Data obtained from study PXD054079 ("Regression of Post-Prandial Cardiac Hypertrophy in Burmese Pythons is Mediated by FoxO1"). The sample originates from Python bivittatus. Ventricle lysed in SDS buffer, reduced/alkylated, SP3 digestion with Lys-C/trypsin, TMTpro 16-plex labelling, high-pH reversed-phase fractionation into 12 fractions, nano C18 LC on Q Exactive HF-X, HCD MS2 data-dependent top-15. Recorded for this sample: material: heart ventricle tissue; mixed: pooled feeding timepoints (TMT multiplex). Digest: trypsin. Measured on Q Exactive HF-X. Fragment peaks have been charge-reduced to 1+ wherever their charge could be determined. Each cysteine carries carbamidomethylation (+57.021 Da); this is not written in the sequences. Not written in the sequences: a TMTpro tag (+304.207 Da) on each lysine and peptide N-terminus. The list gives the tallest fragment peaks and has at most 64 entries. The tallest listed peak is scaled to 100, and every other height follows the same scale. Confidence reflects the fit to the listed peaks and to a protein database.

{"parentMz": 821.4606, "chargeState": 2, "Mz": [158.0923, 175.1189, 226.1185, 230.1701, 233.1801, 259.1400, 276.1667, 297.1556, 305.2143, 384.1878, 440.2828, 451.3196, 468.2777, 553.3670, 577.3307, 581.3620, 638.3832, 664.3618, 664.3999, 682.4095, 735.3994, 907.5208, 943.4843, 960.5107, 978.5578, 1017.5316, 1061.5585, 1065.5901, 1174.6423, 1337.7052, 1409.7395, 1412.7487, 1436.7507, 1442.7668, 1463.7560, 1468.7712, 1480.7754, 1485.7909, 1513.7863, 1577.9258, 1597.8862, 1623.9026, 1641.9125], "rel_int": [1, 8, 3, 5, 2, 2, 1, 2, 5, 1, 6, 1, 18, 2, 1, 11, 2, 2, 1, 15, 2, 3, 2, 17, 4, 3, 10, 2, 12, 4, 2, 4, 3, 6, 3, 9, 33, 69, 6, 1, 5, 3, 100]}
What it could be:
  YITPQASSTLTR (confidence 99%)
Theoretical neutral mass: 1640.9058 Da
Precursor mass error: +0.5 ppm
Explained intensity: 58%
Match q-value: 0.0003
Protein: Armadillo repeat protein deleted in velo-cardio-facial syndrome isoform X1 (ARVCF, A0A9F5MR08)
Residues: 175-186
Precursor neutral mass: 1640.907 Da
Order taken from the database: P4-Q5, S8-L10
Matched peaks:
1641.9125	prec
468.2777	b_1
960.5107	y_9
682.4095	b_3
1174.6423	y_11
581.3620	b_2
1061.5585	y_10
175.1189	y_1
440.2828	a_1
305.2143	tag ion
978.5578	b_6
907.5208	b_5
259.1400	y_2-NH3
943.4843	y_9-NH3
297.1556	PQA internal
735.3994	y_7
1065.5901	b_7
553.3670	a_2
664.3618	y_6
158.0923	y_1-NH3
276.1667	y_2
384.1878	PQAS internal
664.3999	b_3-H2O
577.3307	y_5